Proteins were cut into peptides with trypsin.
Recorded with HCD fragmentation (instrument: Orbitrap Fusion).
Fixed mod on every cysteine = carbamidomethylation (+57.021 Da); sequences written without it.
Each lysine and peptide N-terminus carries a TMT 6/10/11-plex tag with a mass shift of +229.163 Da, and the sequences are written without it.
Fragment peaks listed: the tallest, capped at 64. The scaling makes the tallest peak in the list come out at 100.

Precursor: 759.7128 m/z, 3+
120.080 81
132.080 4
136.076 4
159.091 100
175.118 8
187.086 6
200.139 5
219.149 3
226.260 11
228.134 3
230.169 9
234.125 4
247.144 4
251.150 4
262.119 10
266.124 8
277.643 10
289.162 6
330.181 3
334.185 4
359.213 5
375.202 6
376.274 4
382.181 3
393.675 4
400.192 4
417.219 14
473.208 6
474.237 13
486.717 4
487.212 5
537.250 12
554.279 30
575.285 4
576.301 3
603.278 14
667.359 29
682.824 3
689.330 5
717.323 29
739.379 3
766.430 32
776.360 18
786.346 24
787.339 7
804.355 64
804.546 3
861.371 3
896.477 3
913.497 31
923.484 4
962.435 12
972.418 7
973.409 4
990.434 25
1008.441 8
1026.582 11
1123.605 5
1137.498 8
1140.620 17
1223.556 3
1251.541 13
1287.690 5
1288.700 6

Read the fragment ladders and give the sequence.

The 3+ precursor at m/z 759.7128 corresponds to a neutral mass of 2276.117 Da.

y ions: C-terminus first, starting mass water plus a proton (19.018):
y1 175.118: +156.100 = R
y2 289.162: +114.044 = N
y3 417.219: +128.057 = Q
y4 554.279: +137.060 = H
y5 667.359: +113.080 = L/I
y6 766.430: +99.071 = V
y7 913.497: +147.067 = F
y8 1026.582: +113.085 = L/I
y9 1140.620: +114.038 = N
y10 1287.690: +147.070 = F
Remainder from the last y ion to MH+: 989.43 = unidentified residues

b series | from N-terminus | start H+ (1.007):
b1 359.213: +358.206 = E with the terminal +229.16
b2 474.237: +115.024 = D
b3 603.278: +129.041 = E
b4 717.323: +114.045 = N
b5 804.355: +87.032 = S
b6 990.434: +186.079 = W
b7 1137.498: +147.064 = F
b8 1251.541: +114.043 = N

The spectrum is assigned to EDENSWFNLFVIHQNR, calculated mass 2276.118 Da. The masses do not tell L from I, so that choice is not read from the ladders.

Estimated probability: 99%
Peak identities:
  175.118 y(1)
  289.162 y(2)
  417.219 y(3)
  554.279 y(4)
  277.643 y(4)++
  667.359 y(5)
  334.185 y(5)++
  766.430 y(6)
  913.497 y(7)
  1026.582 y(8)
  1140.620 y(9)
  1287.690 y(10)
  359.213 b(1)
  474.237 b(2)
  603.278 b(3)
  717.323 b(4)
  804.355 b(5)
  990.434 b(6)
  1137.498 b(7)
  1251.541 b(8)
  400.192 y(3)-NH3
  537.250 y(4)-NH3
  375.202 y(6)-NH3++
  896.477 y(7)-NH3
  1123.605 y(9)-NH3
  786.346 b(5)-H2O
  972.418 b(6)-H2O
  973.409 b(6)-NH3
  575.285 a(3)
  689.330 a(4)
  776.360 a(5)
  962.435 a(6)
  1223.556 a(8)
  200.139 NL-CO internal
  219.149 FV-CO internal
  228.134 NL internal
  234.125 FN-CO internal
  247.144 FV internal
  251.150 IH internal
  262.119 FN internal
  266.124 HQ internal
  120.080 imm F
  159.091 imm W
  230.169 whole tag
  1288.700 y(10) 13C